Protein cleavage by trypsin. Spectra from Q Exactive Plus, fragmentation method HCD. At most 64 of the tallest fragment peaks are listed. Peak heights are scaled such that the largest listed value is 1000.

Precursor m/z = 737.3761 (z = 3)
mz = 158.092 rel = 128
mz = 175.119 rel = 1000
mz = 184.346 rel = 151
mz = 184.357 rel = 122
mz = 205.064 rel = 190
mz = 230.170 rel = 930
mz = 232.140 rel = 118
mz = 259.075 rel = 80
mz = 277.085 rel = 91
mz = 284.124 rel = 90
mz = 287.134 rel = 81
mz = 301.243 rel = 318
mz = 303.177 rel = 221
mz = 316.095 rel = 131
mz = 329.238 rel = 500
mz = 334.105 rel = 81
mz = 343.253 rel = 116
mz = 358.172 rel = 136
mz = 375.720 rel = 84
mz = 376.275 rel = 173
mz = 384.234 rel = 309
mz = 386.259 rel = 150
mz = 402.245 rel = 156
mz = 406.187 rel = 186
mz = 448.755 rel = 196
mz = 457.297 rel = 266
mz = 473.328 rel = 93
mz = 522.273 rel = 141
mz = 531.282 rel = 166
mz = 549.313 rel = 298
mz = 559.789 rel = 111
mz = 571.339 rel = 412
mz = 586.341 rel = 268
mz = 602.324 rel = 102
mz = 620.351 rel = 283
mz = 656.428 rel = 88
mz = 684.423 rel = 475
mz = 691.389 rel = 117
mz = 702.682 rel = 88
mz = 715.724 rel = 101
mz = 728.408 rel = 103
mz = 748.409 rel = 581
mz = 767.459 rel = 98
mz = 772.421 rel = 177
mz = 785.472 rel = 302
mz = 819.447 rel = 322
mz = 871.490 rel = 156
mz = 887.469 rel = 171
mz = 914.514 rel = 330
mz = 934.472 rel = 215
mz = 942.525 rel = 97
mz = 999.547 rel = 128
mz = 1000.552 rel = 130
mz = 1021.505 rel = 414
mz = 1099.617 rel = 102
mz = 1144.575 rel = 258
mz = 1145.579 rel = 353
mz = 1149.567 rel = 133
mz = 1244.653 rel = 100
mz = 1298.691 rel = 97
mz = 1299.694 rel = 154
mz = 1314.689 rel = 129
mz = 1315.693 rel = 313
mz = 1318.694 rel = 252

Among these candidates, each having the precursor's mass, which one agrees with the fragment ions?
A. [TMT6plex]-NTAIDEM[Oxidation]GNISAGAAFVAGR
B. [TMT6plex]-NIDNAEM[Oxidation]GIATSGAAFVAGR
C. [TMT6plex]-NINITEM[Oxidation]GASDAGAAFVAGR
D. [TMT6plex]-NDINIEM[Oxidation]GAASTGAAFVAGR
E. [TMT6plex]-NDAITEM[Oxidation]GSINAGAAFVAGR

[TMT6plex]-NINITEM[Oxidation]GASDAGAAFVAGR (C). Count of matched b and y ions: 9 for A, 9 for B, 17 for C, 8 for D and 9 for E.

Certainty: confident, 99%
Ions assigned:
175.119  y1 +R
232.140  y2 +G
303.177  y3 +A
402.245  y4 +V
549.313  y5 +F
620.351  y6 +A
691.389  y7 +A
748.409  y8 +G
819.447  y9 +A
934.472  y10 +D
1021.505  y11 +S
1149.567  y13 +GA
457.297  b2 +[TMT6plex]-NI
571.339  b3 +N
684.423  b4 +I
785.472  b5 +T
914.514  b6 +E
158.092  y1-NH3
384.234  y4-H2O
767.459  b5-H2O
656.428  a4
205.064  M[Oxidation]G internal
259.075  EM[Oxidation]-H2O internal
277.085  EM[Oxidation] internal
316.095  EM[Oxidation]G-H2O internal
334.105  EM[Oxidation]G internal
230.170  cleaved tag